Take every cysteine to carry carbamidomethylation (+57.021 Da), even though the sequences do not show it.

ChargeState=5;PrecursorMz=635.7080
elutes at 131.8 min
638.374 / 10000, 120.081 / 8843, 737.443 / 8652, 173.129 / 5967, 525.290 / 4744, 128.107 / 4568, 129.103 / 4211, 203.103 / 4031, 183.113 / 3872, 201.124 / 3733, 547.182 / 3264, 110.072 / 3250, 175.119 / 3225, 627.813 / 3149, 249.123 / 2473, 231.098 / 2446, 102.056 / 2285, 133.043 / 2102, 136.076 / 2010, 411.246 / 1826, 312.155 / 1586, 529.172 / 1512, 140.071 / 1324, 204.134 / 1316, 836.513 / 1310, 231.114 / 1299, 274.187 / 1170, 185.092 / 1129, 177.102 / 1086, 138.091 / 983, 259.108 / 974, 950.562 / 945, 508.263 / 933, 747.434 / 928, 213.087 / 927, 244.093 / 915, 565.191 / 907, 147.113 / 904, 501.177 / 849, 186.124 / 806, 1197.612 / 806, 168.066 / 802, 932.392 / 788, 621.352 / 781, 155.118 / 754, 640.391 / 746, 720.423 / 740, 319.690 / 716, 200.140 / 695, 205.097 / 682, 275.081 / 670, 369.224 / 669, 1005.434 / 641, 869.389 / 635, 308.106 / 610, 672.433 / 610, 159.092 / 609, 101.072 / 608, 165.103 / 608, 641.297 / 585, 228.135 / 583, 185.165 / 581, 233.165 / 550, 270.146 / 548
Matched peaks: 175.119 (y1); 274.187 (y2); 411.246 (y3); 525.290 (y4); 638.374 (y5); 319.690 (y5(2+)); 737.443 (y6); 369.224 (y6(2+)); 836.513 (y7); 950.562 (y8); 1197.612 (y10); 201.124 (b2); 508.263 (y4-17); 621.352 (y5-17); 720.423 (y6-17); 183.113 (b2-18); 312.155 (b3-18); 173.129 (a2); 177.102 (internal FG-28); 186.124 (internal GK); 200.140 (internal LN-28); 203.103 (internal TE-28); 205.097 (internal FG); 213.087 (internal TE-18); 228.135 (internal LN); 231.098 (internal TE); 244.093 (internal GGE); 275.081 (internal CN); 308.106 (internal FC); 102.056 (imm. E); 110.072 (imm. H); 120.081 (imm. F); 133.043 (imm. C(cam))
Candidate sequences: {"VTEFGGELHEDGGKLFCTSCNVVLNHVR": "probable"}
PTMs: only the fixed ones
Mass error: +0.4 ppm
Explained intensity: 67%
From protein: CGG triplet repeat-binding protein 1 (CGGBP1, Q9UFW8)
Protein positions: 27-54
Precursor neutral mass: 3173.504 Da

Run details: Species sampled: Homo sapiens. Sample conditions: material: peripheral blood mononuclear cells; treatment: inflammatory stimulation; extract: nuclear proteins; method: Q Exactive LC-MS/MS. Proteolysis was carried out with trypsin. Fragmentation technique: HCD.